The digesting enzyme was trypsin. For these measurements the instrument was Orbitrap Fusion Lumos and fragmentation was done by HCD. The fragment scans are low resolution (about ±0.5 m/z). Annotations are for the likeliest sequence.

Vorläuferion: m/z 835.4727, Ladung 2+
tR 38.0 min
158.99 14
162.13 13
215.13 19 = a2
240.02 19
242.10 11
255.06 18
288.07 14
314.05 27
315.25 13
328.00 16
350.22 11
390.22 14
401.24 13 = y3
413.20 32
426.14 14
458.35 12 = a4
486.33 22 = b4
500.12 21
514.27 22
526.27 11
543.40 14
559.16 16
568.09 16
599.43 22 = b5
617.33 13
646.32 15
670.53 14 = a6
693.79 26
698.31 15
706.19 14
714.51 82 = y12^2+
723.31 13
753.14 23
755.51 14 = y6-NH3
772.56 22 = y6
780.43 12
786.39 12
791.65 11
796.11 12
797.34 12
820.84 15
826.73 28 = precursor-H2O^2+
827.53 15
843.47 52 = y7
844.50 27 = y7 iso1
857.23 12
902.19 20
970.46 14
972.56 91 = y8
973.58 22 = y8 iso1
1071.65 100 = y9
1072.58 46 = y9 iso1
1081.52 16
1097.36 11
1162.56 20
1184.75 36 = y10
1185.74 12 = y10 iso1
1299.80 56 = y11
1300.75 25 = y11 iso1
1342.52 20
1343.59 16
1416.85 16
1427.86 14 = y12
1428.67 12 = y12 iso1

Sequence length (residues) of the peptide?
14 residues in total.

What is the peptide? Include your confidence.
LEKDIVEAEIEILR (0.99)

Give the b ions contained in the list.
b4 and b5.

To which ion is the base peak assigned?
You are looking at y9 at m/z 1071.65, which corresponds to the last 9 residues (VEAEIEILR), charge 1+.

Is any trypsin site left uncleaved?
The chain stayed uncut after K3, which makes 1.